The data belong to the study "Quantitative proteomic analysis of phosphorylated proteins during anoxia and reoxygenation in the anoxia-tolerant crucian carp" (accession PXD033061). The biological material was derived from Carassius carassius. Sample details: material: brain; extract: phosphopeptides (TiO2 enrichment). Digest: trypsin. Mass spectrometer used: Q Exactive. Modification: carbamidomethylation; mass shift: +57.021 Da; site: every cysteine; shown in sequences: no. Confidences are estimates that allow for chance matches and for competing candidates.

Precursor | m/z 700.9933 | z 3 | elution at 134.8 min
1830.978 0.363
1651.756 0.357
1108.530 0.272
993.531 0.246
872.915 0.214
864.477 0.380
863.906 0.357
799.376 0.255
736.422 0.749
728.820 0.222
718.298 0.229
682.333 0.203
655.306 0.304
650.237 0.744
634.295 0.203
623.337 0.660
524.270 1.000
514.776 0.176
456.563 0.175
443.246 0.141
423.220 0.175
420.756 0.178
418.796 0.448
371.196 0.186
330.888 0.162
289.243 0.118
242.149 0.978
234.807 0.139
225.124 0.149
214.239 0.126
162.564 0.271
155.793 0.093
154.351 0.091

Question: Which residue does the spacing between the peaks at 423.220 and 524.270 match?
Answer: The separation is 101.050, consistent with threonine (T) at residue mass 101.048.

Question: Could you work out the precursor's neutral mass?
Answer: Take the m/z, subtract 1.00728, multiply what remains by 3, and you get 2099.958 Da.

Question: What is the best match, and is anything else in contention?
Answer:
- LQVDELS(+79.97)QDEQLVTFEK	near certain, 99%

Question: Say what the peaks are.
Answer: {"b2-NH3": 225.124, "b2": 242.149, "y3": 423.220, "y4": 524.270, "y5": 623.337, "y6": 736.422, "y7": 864.477, "y8": 993.531}

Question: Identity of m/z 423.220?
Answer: The peak at m/z 423.220 comes from y3, that is, the last 3 residues (FEK), charge 1+.

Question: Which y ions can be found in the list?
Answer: y3, y4, y5, y6, y7 and y8.

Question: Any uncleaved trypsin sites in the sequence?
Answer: None were missed.